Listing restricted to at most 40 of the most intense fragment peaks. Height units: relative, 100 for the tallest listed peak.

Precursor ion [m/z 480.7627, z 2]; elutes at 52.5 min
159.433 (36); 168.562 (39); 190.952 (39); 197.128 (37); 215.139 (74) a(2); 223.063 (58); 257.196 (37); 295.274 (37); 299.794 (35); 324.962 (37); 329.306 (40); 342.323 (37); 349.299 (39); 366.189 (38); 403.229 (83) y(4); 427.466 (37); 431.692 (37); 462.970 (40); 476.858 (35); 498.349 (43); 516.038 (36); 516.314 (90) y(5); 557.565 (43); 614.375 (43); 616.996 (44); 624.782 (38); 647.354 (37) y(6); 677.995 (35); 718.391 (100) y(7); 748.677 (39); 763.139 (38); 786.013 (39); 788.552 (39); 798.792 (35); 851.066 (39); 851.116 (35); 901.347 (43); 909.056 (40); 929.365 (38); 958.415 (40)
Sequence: ELAMIAGQK (confident, 99%)
Monoisotopic mass: 959.5110 Da
Precursor mass error: -0.2 ppm
Matched intensity: 22%
Bond coverage: 4 of 8
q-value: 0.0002
Taxon: Chlamydomonas reinhardtii
Precursor neutral mass: 959.511 Da

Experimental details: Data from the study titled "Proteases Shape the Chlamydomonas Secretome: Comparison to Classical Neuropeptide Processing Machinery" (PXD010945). Taxon: Chlamydomonas reinhardtii. Sample details: material: soluble secretome of mating gametes; extract: SDS-PAGE gel slice, tryptic digest. Digestion: trypsin. Run on Orbitrap Fusion.